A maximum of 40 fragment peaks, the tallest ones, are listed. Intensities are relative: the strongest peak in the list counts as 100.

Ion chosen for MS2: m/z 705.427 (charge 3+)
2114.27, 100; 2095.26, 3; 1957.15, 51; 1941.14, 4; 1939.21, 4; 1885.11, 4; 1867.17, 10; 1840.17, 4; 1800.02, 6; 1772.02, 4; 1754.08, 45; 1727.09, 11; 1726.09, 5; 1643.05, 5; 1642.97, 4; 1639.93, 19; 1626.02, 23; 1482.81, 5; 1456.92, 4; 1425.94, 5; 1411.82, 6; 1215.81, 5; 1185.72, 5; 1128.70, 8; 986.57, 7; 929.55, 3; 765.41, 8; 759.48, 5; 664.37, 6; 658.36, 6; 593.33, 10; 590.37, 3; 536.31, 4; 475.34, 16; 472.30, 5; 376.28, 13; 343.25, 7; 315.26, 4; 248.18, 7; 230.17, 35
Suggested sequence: (tmt)-LEGELK(tmt)GPELDVK(tmt) 99%
Theoretical neutral mass: 2113.2603 Da; Cleavages seen: 9 of 12; From protein: Neuroblast differentiation-associated protein AHNAK (AHNAK, Q09666); Protein's organism: Homo sapiens; Residues whose order the peaks leave open: G3-E4, L5-K6, P8-E9
Peak labels: 376.28 = y1, 475.34 = y2, 590.37 = y3, 929.55 = y6, 986.57 = y7, 1456.92 = y9, 1642.97 = y11, 1772.02 = y12, 343.25 = b1, 472.30 = b2, 658.36 = b4, 1128.70 = b6, 1185.72 = b7, 1411.82 = b9, 1639.93 = b11, 315.26 = a1, 2114.27 = prec, 230.17 = intact tag

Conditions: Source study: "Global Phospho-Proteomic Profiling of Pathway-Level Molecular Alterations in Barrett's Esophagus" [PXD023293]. The sample material stems from Homo sapiens. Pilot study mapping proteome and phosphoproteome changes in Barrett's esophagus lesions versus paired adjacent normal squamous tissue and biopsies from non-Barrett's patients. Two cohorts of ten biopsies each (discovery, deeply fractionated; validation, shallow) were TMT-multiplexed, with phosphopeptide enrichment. The sample: material: esophageal biopsy; multiplexed: Barrett's esophagus, paired adjacent normal and non-Barrett's control biopsies. Digest: trypsin. Which instrument? Q Exactive HF-X. Where isotope peaks gave a fragment's charge, it was converted to its singly charged m/z.